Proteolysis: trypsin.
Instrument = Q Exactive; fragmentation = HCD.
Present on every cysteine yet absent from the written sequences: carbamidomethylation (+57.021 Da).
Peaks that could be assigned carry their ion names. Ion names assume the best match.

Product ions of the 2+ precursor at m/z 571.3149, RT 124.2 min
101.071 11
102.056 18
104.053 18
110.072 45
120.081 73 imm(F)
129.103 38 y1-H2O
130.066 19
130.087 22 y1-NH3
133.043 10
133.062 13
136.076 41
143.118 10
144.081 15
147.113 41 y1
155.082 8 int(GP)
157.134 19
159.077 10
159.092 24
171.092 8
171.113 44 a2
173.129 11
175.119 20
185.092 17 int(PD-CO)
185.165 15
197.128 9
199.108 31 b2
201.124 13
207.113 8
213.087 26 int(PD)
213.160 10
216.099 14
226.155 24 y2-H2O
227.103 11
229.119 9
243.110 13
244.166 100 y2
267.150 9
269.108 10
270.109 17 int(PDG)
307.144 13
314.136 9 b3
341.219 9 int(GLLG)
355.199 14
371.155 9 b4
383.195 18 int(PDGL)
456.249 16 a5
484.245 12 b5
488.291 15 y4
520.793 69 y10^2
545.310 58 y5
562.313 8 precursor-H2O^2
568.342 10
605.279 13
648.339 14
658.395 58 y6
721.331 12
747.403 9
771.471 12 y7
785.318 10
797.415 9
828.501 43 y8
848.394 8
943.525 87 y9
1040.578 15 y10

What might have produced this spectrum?
#1 TPDGLLGPFPK	99%

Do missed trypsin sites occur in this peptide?
Missed sites: 0.

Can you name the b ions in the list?
b2, b3, b4 and b5.

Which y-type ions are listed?
y1, y2, y4, y5, y6, y7, y8, y9 and y10.

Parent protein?
Mucin 1, cell surface associated (C15orf39, A0A8V0ZNN1, Gallus gallus), residues 334 to 344.